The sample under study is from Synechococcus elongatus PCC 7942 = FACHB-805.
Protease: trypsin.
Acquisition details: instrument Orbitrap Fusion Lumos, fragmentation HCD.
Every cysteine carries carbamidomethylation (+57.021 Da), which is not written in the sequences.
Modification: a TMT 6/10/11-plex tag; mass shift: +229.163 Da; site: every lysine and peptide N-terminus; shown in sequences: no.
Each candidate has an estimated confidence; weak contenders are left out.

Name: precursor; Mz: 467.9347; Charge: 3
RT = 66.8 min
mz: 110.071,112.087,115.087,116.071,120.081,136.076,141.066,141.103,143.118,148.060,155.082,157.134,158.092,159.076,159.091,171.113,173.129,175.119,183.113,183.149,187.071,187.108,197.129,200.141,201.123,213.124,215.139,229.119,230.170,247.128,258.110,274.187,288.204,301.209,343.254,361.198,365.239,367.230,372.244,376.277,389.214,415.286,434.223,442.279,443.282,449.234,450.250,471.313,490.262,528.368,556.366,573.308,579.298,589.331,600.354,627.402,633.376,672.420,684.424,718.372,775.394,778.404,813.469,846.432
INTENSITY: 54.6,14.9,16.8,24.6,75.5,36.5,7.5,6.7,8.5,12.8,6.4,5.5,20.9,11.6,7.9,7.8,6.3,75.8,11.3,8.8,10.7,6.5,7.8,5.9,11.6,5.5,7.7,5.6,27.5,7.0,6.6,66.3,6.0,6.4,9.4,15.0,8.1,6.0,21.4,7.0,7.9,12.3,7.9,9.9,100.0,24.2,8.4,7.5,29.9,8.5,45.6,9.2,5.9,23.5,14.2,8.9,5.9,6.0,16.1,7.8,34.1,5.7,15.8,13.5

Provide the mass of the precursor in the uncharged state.
Applying (m/z − 1.00728) × 3 yields 1400.782 Da.

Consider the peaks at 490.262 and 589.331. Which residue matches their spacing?
The gap is 99.069, which matches valine (V), residue mass 99.068.

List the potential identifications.
AAAIAGEVTDVR - high

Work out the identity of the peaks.
112.087,R-NH3 immonium
158.092,y1-NH3
159.076,internal-GE-CO
173.129,internal-VT-CO
175.119,y1
183.113,internal-VT-H2O
187.071,internal-GE
201.123,internal-VT
229.119,internal-EV
230.170,intact tag
258.110,internal-AGE
274.187,y2
301.209,b1
372.244,b2
389.214,y3
415.286,a3
443.282,b3
490.262,y4
528.368,a4
556.366,b4
589.331,y5
627.402,b5
684.424,b6
718.372,y6
775.394,y7
813.469,b7
846.432,y8

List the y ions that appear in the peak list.
y1, y2, y3, y4, y5, y6, y7 and y8.